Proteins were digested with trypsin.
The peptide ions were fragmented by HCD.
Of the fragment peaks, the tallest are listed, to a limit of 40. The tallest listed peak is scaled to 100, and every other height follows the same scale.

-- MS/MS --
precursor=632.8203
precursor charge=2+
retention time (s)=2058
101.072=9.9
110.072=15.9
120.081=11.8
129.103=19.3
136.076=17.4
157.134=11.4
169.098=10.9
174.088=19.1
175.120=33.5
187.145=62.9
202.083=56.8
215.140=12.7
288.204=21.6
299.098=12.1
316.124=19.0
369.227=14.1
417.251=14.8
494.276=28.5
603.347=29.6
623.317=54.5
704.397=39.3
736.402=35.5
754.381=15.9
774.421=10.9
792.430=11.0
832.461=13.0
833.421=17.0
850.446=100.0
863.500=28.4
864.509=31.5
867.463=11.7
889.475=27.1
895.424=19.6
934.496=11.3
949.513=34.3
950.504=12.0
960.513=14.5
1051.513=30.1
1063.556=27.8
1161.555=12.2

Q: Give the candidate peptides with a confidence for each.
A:
* NSNVNIEFATR (confidence 99%)

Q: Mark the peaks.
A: 850.446: y7+ | 202.083: b2+ | 623.317: y5+ | 736.402: y6+ | 949.513: y8+ | 175.120: y1+ | 494.276: y4+ | 1063.556: y9+ | 174.088: a2+ | 316.124: b3+ | 833.421: y7-NH3+ | 299.098: b3-NH3+ | 120.081: immonium F

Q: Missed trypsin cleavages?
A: There are none.